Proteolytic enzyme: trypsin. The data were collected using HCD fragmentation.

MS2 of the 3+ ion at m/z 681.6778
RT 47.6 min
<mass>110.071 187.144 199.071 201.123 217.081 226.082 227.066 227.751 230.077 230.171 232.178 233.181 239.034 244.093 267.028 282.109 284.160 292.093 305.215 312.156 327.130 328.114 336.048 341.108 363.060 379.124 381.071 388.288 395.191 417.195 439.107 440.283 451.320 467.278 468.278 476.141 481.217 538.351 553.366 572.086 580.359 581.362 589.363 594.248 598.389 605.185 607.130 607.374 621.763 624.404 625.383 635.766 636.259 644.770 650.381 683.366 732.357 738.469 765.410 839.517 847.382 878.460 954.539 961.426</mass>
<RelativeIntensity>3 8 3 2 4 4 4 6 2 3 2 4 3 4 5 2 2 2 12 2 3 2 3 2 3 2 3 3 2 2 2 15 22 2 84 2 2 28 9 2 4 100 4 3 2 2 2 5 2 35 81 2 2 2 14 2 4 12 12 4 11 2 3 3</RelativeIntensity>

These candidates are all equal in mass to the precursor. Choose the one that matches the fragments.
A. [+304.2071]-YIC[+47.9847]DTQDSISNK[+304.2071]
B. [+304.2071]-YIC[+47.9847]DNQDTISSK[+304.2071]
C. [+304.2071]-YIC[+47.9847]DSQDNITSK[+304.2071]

B
Matched b and y ions per candidate: 5 for A, 11 for B and 6 for C.

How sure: high
Fragment ions:
451.320 y1 +K[+304.2071]
538.351 y2 +S
625.383 y3 +S
738.469 y4 +I
839.517 y5 +T
954.539 y6 +D
468.278 b1 +[+304.2071]-Y
581.362 b2 +I
732.357 b3 +C[+47.9847]
847.382 b4 +D
961.426 b5 +N
607.374 y3-H2O
440.283 a1
553.366 a2
199.071 internal DT-H2O
201.123 internal IS
217.081 internal DT
230.077 internal DN
239.034 internal C[+47.9847]D-CO
244.093 internal QD
267.028 internal C[+47.9847]D
381.071 internal C[+47.9847]DN
417.195 internal DTIS
305.215 cleaved tag